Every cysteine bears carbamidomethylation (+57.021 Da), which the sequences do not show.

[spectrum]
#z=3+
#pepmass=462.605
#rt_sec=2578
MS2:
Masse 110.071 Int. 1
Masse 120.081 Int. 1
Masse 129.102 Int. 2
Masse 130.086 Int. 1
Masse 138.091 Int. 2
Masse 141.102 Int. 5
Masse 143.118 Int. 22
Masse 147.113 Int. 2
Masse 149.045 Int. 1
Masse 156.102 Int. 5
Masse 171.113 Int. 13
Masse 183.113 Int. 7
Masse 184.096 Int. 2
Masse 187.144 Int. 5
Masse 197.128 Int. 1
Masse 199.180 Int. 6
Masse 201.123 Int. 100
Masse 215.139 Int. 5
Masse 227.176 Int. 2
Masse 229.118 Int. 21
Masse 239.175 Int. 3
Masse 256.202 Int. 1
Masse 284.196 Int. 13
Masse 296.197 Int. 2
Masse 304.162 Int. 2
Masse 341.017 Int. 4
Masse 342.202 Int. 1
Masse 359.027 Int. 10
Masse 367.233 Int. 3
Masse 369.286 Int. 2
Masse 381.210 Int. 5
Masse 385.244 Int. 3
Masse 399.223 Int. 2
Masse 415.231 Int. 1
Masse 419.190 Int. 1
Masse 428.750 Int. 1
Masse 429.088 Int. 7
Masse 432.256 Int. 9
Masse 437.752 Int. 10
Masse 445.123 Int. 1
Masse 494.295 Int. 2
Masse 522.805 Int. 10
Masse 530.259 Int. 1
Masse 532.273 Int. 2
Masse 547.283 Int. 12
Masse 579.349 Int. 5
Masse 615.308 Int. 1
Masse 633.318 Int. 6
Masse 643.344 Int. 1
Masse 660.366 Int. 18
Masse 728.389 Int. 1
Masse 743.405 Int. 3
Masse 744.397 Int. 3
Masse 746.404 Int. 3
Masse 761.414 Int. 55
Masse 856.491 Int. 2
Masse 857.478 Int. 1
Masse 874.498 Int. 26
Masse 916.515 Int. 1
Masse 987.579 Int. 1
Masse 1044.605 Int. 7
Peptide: DLIGIITIDREK
Certainty: high, 99%
Could also be: none close
Modified residues: none
Elemental formula: C61H108N16O20
Calculated monoisotopic mass: 1384.7926 Da
Protein: short-chain-enoyl-CoA hydratase (crt, E6MHW1)
Position in protein: 10-21
Fragment annotation: {"y_1": 147.113, "y_3": 432.256, "y_4": 547.283, "y_5": 660.366, "y_6": 761.414, "y_6^2": 381.210, "y_7": 874.498, "y_7^2": 437.752, "y_8": 987.579, "y_8^2": 494.295, "y_9": 1044.605, "y_9^2": 522.805, "y_10^2": 579.349, "b_2": 229.118, "b_3": 342.202, "b_4": 399.223, "y_1-18": 129.102, "y_1-17": 130.086, "y_3-17": 415.231, "y_4-17": 530.259, "y_5-17": 643.344, "y_6-18": 743.405, "y_7-18": 856.491, "y_7-17": 857.478, "y_7-18^2": 428.750, "a_2": 201.123, "internal IG-28": 143.118, "internal IG": 171.113, "internal IT-28": 187.144, "internal IT-18": 197.128, "internal LI-28": 199.180, "internal IT": 215.139, "internal LI": 227.176, "internal LIG": 284.196, "internal GIIT": 385.244}

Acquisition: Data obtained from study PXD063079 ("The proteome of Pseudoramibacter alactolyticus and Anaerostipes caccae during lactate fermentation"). Organisms in this study: Anaerostipes caccae and Pseudoramibacter alactolyticus. Sample details: material: cells; time: mid-exponential phase. Proteins were proteolysed with trypsin. Instrument: Q Exactive, HCD.